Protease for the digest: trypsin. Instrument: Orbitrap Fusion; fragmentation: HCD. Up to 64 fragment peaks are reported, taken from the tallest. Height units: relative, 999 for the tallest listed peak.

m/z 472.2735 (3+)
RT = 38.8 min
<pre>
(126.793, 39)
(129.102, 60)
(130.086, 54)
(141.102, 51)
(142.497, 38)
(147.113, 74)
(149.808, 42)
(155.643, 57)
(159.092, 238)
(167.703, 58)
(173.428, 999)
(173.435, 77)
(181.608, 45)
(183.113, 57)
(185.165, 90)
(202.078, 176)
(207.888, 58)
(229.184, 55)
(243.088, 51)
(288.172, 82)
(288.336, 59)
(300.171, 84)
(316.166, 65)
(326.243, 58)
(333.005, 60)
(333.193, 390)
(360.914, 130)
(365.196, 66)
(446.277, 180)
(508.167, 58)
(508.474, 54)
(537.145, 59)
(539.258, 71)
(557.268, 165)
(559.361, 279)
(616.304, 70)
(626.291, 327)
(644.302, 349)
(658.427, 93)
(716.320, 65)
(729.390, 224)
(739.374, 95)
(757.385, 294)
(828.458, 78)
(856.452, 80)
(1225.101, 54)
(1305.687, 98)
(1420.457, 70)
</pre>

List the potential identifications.
EVRGDSLVILWK
Assignment confidence: 99%
Other possibilities: -

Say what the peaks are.
147.113: y_1, 333.193: y_2, 446.277: y_3, 559.361: y_4, 658.427: y_5, 557.268: b_5, 644.302: b_6, 757.385: b_7, 856.452: b_8, 129.102: y_1-H2O, 130.086: y_1-NH3, 316.166: y_2-NH3, 539.258: b_5-H2O, 626.291: b_6-H2O, 739.374: b_7-H2O, 616.304: a_6, 729.390: a_7, 828.458: a_8, 300.171: int(LW), 326.243: int(LVI), 159.092: immonium W